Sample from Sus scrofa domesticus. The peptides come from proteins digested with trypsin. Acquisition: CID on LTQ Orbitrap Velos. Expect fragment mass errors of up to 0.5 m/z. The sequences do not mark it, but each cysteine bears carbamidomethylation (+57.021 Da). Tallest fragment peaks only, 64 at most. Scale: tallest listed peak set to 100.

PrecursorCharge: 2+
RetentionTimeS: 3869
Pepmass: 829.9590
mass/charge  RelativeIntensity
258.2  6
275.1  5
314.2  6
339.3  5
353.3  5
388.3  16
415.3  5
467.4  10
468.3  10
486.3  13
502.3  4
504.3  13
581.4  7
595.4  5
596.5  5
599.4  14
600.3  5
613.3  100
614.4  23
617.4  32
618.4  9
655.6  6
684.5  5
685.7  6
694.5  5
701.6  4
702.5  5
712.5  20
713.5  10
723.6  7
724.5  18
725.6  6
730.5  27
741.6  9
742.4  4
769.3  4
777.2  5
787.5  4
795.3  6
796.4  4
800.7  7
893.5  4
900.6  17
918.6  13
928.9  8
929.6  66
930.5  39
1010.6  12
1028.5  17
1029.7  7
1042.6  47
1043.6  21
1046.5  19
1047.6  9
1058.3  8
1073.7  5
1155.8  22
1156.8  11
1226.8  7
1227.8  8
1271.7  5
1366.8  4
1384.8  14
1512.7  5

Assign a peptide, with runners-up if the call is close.
PSFTALLTSQPQIQK (firm)

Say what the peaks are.
- y2-NH3, 258.2
- y2, 275.1
- b3-H2O, 314.2
- y3, 388.3
- b4-H2O, 415.3
- b5-H2O, 486.3
- b5, 504.3
- y5-H2O, 595.4
- b6-H2O, 599.4
- y5, 613.3
- y5 M+1, 614.4
- b6, 617.4
- b6 M+1, 618.4
- a7, 702.5
- b7-H2O, 712.5
- b7-H2O M+1, 713.5
- y6-H2O, 723.6
- y6-NH3, 724.5
- y6-NH3 M+1, 725.6
- b7, 730.5
- y6, 741.6
- y6 M+1, 742.4
- b9-H2O, 900.6
- b9, 918.6
- y8, 929.6
- y8 M+1, 930.5
- b10-H2O, 1028.5
- y9, 1042.6
- y9 M+1, 1043.6
- b10, 1046.5
- b10 M+1, 1047.6
- y10, 1155.8
- y10 M+1, 1156.8
- y11, 1226.8
- b12, 1271.7
- b13-H2O, 1366.8
- b13, 1384.8
- b14, 1512.7

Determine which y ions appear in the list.
y2, y3, y5, y6, y8, y9, y10 and y11.

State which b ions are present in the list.
b5, b6, b7, b9, b10, b12, b13 and b14.

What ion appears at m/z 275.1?
The peak at m/z 275.1 is assigned to y2, which represents the last 2 residues (QK), charge 1+.

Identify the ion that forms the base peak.
It is y5 at m/z 613.3: the last 5 residues (PQIQK), charge 1+.